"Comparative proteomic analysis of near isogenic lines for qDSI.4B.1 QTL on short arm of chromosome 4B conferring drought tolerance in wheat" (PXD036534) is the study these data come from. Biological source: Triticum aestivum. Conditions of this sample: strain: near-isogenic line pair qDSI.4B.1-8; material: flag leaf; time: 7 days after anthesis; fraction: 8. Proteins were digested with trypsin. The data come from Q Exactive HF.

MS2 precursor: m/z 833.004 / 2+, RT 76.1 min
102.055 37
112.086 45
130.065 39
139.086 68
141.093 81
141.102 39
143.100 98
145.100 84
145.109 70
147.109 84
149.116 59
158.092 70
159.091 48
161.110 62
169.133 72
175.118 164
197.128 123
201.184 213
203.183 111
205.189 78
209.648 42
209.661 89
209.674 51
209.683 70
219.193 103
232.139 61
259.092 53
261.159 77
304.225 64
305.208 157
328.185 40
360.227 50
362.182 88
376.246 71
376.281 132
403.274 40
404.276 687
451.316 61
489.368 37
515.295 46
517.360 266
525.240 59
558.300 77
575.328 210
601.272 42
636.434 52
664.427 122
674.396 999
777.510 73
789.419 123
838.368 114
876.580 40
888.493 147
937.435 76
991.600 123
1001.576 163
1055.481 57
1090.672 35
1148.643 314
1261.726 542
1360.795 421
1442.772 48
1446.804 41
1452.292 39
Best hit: (itraq8)-VIFLVDVPVFGR, probability 99%
PTMs: an iTRAQ 8-plex tag on the N-terminus; Monoisotopic mass: 1663.9968 Da; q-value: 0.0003; Precursor neutral mass: 1663.993 Da
Peaks accounted for: 674.396 -> y6, 404.276 -> b1, 1261.726 -> y11, 1148.643 -> y10, 517.360 -> b2, 575.328 -> y5, 175.118 -> y1, 1001.576 -> y9, 305.208 -> cleaved tag, 888.493 -> y8, 376.281 -> a1, 789.419 -> y7, 991.600 -> b6, 197.128 -> int. VP, 664.427 -> b3, 362.182 -> y3-NH3, 558.300 -> y5-NH3, 261.159 -> int. IF, 777.510 -> b4, 169.133 -> int. VP-CO, 158.092 -> y1-NH3, 232.139 -> y2, 636.434 -> a3, 360.227 -> int. FLV, 112.086 -> immonium R-NH3, 876.580 -> b5, 328.185 -> int. LVD, 489.368 -> a2, 1090.672 -> b7